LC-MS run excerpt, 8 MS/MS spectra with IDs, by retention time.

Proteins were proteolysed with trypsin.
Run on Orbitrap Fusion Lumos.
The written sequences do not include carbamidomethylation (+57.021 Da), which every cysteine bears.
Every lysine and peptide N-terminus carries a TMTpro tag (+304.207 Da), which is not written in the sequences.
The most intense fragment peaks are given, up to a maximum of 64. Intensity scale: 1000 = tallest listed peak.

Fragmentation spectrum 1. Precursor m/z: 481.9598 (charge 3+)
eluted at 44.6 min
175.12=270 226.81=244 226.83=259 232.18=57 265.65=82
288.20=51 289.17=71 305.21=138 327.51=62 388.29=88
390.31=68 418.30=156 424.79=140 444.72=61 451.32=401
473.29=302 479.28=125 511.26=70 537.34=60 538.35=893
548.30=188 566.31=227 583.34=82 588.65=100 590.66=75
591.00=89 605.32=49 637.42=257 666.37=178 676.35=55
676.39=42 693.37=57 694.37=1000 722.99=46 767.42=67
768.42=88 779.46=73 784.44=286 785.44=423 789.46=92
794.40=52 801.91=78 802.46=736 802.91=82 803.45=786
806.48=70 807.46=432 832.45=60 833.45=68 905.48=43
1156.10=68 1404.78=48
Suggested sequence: SSSQIVSK
Match confidence: almost certain, 99%
Other candidates: none
Precursor error: -1.0 ppm; Observed mass: 1442.858 Da
Peak identities:
175.12=270(unknown) 226.81=244(unknown) 226.83=259(unknown) 232.18=57(unknown) 265.65=82(unknown)
288.20=51(unknown) 289.17=71(unknown) 305.21=138(cleaved tag) 327.51=62(unknown) 388.29=88(unknown)
390.31=68(unknown) 418.30=156(unknown) 424.79=140(unknown) 444.72=61(unknown) 451.32=401(y1)
473.29=302(unknown) 479.28=125(b2) 511.26=70(unknown) 537.34=60(unknown) 538.35=893(y2)
548.30=188(b3-H2O) 566.31=227(b3) 583.34=82(unknown) 588.65=100(unknown) 590.66=75(unknown)
591.00=89(unknown) 605.32=49(unknown) 637.42=257(y3) 666.37=178(a4) 676.35=55(unknown)
676.39=42(unknown) 693.37=57(unknown) 694.37=1000(b4) 722.99=46(unknown) 767.42=67(unknown)
768.42=88(unknown) 779.46=73(a5) 784.44=286(unknown) 785.44=423(unknown) 789.46=92(unknown)
794.40=52(unknown) 801.91=78(unknown) 802.46=736(unknown) 802.91=82(unknown) 803.45=786(unknown)
806.48=70(unknown) 807.46=432(b5) 832.45=60(unknown) 833.45=68(unknown) 905.48=43(unknown)
1156.10=68(unknown) 1404.78=48(unknown)

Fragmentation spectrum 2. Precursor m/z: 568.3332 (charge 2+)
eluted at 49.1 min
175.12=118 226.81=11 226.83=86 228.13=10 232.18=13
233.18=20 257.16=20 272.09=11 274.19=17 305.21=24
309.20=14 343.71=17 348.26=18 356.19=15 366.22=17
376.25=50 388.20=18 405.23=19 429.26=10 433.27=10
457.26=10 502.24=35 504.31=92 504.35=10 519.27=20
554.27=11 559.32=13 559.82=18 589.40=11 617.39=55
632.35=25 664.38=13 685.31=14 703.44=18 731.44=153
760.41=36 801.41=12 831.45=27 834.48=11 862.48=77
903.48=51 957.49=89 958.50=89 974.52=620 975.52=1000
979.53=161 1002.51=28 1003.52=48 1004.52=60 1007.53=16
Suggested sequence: AQLNMVR
Match confidence: almost certain, 99%
Other candidates: none
Precursor error: +1.3 ppm; Observed mass: 1134.652 Da
Peak identities:
175.12=118(y1) 226.81=11(unknown) 226.83=86(unknown) 228.13=10(unknown) 232.18=13(unknown)
233.18=20(unknown) 257.16=20(y2-NH3) 272.09=11(unknown) 274.19=17(y2) 305.21=24(cleaved tag)
309.20=14(unknown) 343.71=17(unknown) 348.26=18(a1) 356.19=15(QLN internal) 366.22=17(unknown)
376.25=50(b1) 388.20=18(y3-NH3) 405.23=19(y3) 429.26=10(unknown) 433.27=10(unknown)
457.26=10(unknown) 502.24=35(y4-NH3) 504.31=92(b2) 504.35=10(unknown) 519.27=20(y4)
554.27=11(unknown) 559.32=13(prec-H2O++) 559.82=18(prec-NH3++) 589.40=11(a3) 617.39=55(b3)
632.35=25(y5) 664.38=13(unknown) 685.31=14(unknown) 703.44=18(a4) 731.44=153(b4)
760.41=36(y6) 801.41=12(unknown) 831.45=27(unknown) 834.48=11(a5) 862.48=77(b5)
903.48=51(unknown) 957.49=89(unknown) 958.50=89(unknown) 974.52=620(unknown) 975.52=1000(unknown)
979.53=161(unknown) 1002.51=28(unknown) 1003.52=48(unknown) 1004.52=60(unknown) 1007.53=16(unknown)

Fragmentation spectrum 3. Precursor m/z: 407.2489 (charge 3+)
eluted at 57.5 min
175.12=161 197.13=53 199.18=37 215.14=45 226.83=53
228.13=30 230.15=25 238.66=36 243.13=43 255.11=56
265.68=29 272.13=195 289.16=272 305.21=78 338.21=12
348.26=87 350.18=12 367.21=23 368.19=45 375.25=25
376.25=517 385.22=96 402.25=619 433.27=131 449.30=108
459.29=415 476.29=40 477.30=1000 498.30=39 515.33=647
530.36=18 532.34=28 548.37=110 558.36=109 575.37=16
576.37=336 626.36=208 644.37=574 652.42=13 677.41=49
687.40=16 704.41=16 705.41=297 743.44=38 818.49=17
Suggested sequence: ATVELLNR
Match confidence: almost certain, 99%
Other candidates: none
Precursor error: -0.7 ppm; Observed mass: 1218.725 Da
Peak identities:
175.12=161(y1) 197.13=53(unknown) 199.18=37(unknown) 215.14=45(EL-CO internal) 226.83=53(unknown)
228.13=30(LN internal) 230.15=25(unknown) 238.66=36(unknown) 243.13=43(EL internal) 255.11=56(unknown)
265.68=29(unknown) 272.13=195(y2-NH3) 289.16=272(y2) 305.21=78(cleaved tag) 338.21=12(unknown)
348.26=87(a1) 350.18=12(unknown) 367.21=23(unknown) 368.19=45(unknown) 375.25=25(unknown)
376.25=517(b1) 385.22=96(y3-NH3) 402.25=619(y3) 433.27=131(unknown) 449.30=108(a2)
459.29=415(b2-H2O) 476.29=40(unknown) 477.30=1000(b2) 498.30=39(y4-NH3) 515.33=647(y4)
530.36=18(unknown) 532.34=28(unknown) 548.37=110(a3) 558.36=109(b3-H2O) 575.37=16(unknown)
576.37=336(b3) 626.36=208(y5-H2O) 644.37=574(y5) 652.42=13(unknown) 677.41=49(a4)
687.40=16(b4-H2O) 704.41=16(unknown) 705.41=297(b4) 743.44=38(y6) 818.49=17(b5)

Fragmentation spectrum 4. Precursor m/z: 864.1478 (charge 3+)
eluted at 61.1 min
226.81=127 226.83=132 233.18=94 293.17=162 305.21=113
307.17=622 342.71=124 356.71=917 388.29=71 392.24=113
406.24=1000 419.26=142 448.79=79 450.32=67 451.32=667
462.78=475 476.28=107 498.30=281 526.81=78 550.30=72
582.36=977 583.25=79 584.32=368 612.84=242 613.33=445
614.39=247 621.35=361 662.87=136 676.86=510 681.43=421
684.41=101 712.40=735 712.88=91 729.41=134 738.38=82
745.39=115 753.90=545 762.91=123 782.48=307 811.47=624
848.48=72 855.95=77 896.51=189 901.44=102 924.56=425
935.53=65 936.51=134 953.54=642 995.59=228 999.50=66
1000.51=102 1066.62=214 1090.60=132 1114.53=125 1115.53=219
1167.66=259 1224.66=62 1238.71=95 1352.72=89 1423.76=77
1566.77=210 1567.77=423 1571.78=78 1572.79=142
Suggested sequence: NGHVVIAGDGQATLGNTVMK
Match confidence: almost certain, 99%
Other candidates: none
Precursor error: +0.8 ppm; Observed mass: 2589.422 Da
Peak identities:
226.81=127(unknown) 226.83=132(unknown) 233.18=94(unknown) 293.17=162(unknown) 305.21=113(cleaved tag)
307.17=622(b3++) 342.71=124(unknown) 356.71=917(b4++) 388.29=71(unknown) 392.24=113(unknown)
406.24=1000(b5++) 419.26=142(b1) 448.79=79(unknown) 450.32=67(unknown) 451.32=667(y1)
462.78=475(b6++) 476.28=107(b2) 498.30=281(b7++) 526.81=78(b8++) 550.30=72(unknown)
582.36=977(y2) 583.25=79(unknown) 584.32=368(b9++) 612.84=242(b10++) 613.33=445(b3)
614.39=247(unknown) 621.35=361(unknown) 662.87=136(unknown) 676.86=510(b11++) 681.43=421(y3)
684.41=101(a4) 712.40=735(b4) 712.88=91(unknown) 729.41=134(unknown) 738.38=82(unknown)
745.39=115(unknown) 753.90=545(b13-H2O++) 762.91=123(b13++) 782.48=307(y4) 811.47=624(b5)
848.48=72(unknown) 855.95=77(unknown) 896.51=189(y5) 901.44=102(unknown) 924.56=425(b6)
935.53=65(y6-H2O) 936.51=134(y6-NH3) 953.54=642(y6) 995.59=228(b7) 999.50=66(unknown)
1000.51=102(unknown) 1066.62=214(y7) 1090.60=132(unknown) 1114.53=125(unknown) 1115.53=219(unknown)
1167.66=259(unknown) 1224.66=62(b10) 1238.71=95(y9) 1352.72=89(b11) 1423.76=77(b12)
1566.77=210(unknown) 1567.77=423(unknown) 1571.78=78(unknown) 1572.79=142(unknown)
Likely interfering peptide: NMSTYVDYK, 2+, precursor 864.96. Ions: 550.30: b2, 614.39: y2, 729.41: y3, 738.38: b4, 901.44: b5, 1000.51: b6, 1115.53: b7

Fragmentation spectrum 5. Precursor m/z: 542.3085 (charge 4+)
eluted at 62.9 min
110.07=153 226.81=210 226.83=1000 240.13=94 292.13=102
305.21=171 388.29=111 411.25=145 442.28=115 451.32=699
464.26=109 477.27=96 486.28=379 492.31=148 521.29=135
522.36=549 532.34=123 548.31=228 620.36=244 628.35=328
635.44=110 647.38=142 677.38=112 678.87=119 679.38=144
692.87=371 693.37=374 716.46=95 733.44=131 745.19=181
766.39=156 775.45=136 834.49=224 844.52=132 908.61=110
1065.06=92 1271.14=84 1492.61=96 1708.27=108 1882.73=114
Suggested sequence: SEVLTHIGNEM[+15.9949]LAK
Match confidence: almost certain, 99%
Other candidates: none
Precursor error: +1.7 ppm; Observed mass: 2165.205 Da
Peak identities:
110.07=153(Imm-H) 226.81=210(unknown) 226.83=1000(unknown) 240.13=94(unknown) 292.13=102(unknown)
305.21=171(cleaved tag) 388.29=111(unknown) 411.25=145(unknown) 442.28=115(unknown) 451.32=699(y1)
464.26=109(unknown) 477.27=96(b6-H2O++) 486.28=379(b6++) 492.31=148(unknown) 521.29=135(b2)
522.36=549(y2) 532.34=123(unknown) 548.31=228(unknown) 620.36=244(b3) 628.35=328(b9++)
635.44=110(y3) 647.38=142(unknown) 677.38=112(unknown) 678.87=119(unknown) 679.38=144(unknown)
692.87=371(b10++) 693.37=374(b10++ isotope) 716.46=95(unknown) 733.44=131(b4) 745.19=181(unknown)
766.39=156(b11++) 775.45=136(unknown) 834.49=224(b5) 844.52=132(unknown) 908.61=110(unknown)
1065.06=92(unknown) 1271.14=84(unknown) 1492.61=96(unknown) 1708.27=108(unknown) 1882.73=114(unknown)

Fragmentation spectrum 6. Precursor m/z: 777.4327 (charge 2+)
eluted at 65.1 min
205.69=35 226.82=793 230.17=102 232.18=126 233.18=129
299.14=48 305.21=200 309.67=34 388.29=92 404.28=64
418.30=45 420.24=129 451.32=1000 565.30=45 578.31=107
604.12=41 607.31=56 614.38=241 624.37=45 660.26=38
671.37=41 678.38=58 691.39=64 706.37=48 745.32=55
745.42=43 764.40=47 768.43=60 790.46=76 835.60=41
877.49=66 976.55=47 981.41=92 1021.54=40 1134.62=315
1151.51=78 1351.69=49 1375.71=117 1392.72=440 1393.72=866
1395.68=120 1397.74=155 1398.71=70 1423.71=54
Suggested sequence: DGTIVSVQGFAR
Match confidence: highly likely, 90%
Other candidates: none
Precursor error: -1.6 ppm; Observed mass: 1552.851 Da
Peak identities:
205.69=35(unknown) 226.82=793(unknown) 230.17=102(unknown) 232.18=126(unknown) 233.18=129(unknown)
299.14=48(unknown) 305.21=200(cleaved tag) 309.67=34(unknown) 388.29=92(unknown) 404.28=64(unknown)
418.30=45(unknown) 420.24=129(b1) 451.32=1000(unknown) 565.30=45(unknown) 578.31=107(b3)
604.12=41(unknown) 607.31=56(unknown) 614.38=241(unknown) 624.37=45(unknown) 660.26=38(unknown)
671.37=41(unknown) 678.38=58(unknown) 691.39=64(b4) 706.37=48(unknown) 745.32=55(unknown)
745.42=43(unknown) 764.40=47(y7) 768.43=60(prec-H2O++) 790.46=76(b5) 835.60=41(unknown)
877.49=66(b6) 976.55=47(b7) 981.41=92(unknown) 1021.54=40(unknown) 1134.62=315(y11)
1151.51=78(unknown) 1351.69=49(unknown) 1375.71=117(unknown) 1392.72=440(unknown) 1393.72=866(unknown)
1395.68=120(unknown) 1397.74=155(unknown) 1398.71=70(unknown) 1423.71=54(unknown)

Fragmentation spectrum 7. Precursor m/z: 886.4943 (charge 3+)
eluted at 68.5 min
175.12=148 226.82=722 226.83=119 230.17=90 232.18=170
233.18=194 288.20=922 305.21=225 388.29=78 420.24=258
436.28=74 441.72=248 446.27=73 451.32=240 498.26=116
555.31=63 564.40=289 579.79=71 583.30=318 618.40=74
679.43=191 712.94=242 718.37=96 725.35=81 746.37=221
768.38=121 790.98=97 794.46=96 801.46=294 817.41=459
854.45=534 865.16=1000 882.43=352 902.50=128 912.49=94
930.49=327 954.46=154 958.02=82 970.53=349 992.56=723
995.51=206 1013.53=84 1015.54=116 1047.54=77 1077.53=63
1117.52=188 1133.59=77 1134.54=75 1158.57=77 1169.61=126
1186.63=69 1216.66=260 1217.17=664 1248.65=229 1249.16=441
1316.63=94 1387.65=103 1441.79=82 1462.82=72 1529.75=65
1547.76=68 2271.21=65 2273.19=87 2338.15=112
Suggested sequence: DYYAIM[+15.9949]GVKPTDDLK
Match confidence: almost certain, 99%
Other candidates: none
Precursor error: +0.3 ppm; Observed mass: 2656.461 Da
Peak identities:
175.12=148(unknown) 226.82=722(unknown) 226.83=119(unknown) 230.17=90(unknown) 232.18=170(unknown)
233.18=194(unknown) 288.20=922(unknown) 305.21=225(cleaved tag) 388.29=78(unknown) 420.24=258(b1)
436.28=74(unknown) 441.72=248(unknown) 446.27=73(unknown) 451.32=240(y1) 498.26=116(unknown)
555.31=63(a2) 564.40=289(y2) 579.79=71(unknown) 583.30=318(b2) 618.40=74(unknown)
679.43=191(y3) 712.94=242(y7++) 718.37=96(a3) 725.35=81(unknown) 746.37=221(b3)
768.38=121(unknown) 790.98=97(y9++) 794.46=96(y4) 801.46=294(unknown) 817.41=459(b4)
854.45=534(unknown) 865.16=1000(prec-CH4SO+++) 882.43=352(unknown) 902.50=128(a5) 912.49=94(unknown)
930.49=327(b5) 954.46=154(unknown) 958.02=82(unknown) 970.53=349(unknown) 992.56=723(y6)
995.51=206(unknown) 1013.53=84(b6-CH4SO) 1015.54=116(unknown) 1047.54=77(b13++) 1077.53=63(b6)
1117.52=188(unknown) 1133.59=77(unknown) 1134.54=75(b7) 1158.57=77(unknown) 1169.61=126(b8-CH4SO)
1186.63=69(unknown) 1216.66=260(unknown) 1217.17=664(unknown) 1248.65=229(unknown) 1249.16=441(unknown)
1316.63=94(unknown) 1387.65=103(unknown) 1441.79=82(unknown) 1462.82=72(unknown) 1529.75=65(unknown)
1547.76=68(unknown) 2271.21=65(unknown) 2273.19=87(unknown) 2338.15=112(unknown)
Likely interfering peptide: YDANNIYLAAQYTQTYNATR, 3+, precursor 886.78. Ions: 175.12: y1, 725.35: y6, 768.38: b4, 882.43: b5, 954.46: y8, 995.51: b6, 1117.52: y9, 1158.57: b7, 1316.63: y11

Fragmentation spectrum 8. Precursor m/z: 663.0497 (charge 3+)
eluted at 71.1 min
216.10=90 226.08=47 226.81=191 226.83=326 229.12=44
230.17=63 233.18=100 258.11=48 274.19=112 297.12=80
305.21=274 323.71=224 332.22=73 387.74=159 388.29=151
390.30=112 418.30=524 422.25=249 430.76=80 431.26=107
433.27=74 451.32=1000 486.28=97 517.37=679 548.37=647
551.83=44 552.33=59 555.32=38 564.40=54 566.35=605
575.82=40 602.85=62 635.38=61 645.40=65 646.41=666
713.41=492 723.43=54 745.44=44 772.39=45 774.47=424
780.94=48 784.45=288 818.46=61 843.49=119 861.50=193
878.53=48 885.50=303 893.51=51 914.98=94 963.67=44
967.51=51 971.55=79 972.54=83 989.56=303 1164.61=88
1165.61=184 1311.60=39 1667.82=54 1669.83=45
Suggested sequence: IVEQSQITAFDK
Match confidence: almost certain, 99%
Other candidates: none
Precursor error: -0.5 ppm; Observed mass: 1986.127 Da
Peak identities:
216.10=90(QS internal) 226.08=47(unknown) 226.81=191(unknown) 226.83=326(unknown) 229.12=44(VE internal)
230.17=63(unknown) 233.18=100(unknown) 258.11=48(EQ internal) 274.19=112(unknown) 297.12=80(unknown)
305.21=274(cleaved tag) 323.71=224(unknown) 332.22=73(unknown) 387.74=159(unknown) 388.29=151(unknown)
390.30=112(a1) 418.30=524(b1) 422.25=249(unknown) 430.76=80(unknown) 431.26=107(unknown)
433.27=74(unknown) 451.32=1000(y1) 486.28=97(unknown) 517.37=679(b2) 548.37=647(unknown)
551.83=44(unknown) 552.33=59(unknown) 555.32=38(unknown) 564.40=54(unknown) 566.35=605(y2)
575.82=40(unknown) 602.85=62(unknown) 635.38=61(unknown) 645.40=65(unknown) 646.41=666(b3)
713.41=492(y3) 723.43=54(unknown) 745.44=44(unknown) 772.39=45(unknown) 774.47=424(b4)
780.94=48(unknown) 784.45=288(y4) 818.46=61(unknown) 843.49=119(b5-H2O) 861.50=193(b5)
878.53=48(unknown) 885.50=303(y5) 893.51=51(unknown) 914.98=94(unknown) 963.67=44(unknown)
967.51=51(unknown) 971.55=79(b6-H2O) 972.54=83(b6-H2O isotope) 989.56=303(b6) 1164.61=88(unknown)
1165.61=184(unknown) 1311.60=39(unknown) 1667.82=54(unknown) 1669.83=45(unknown)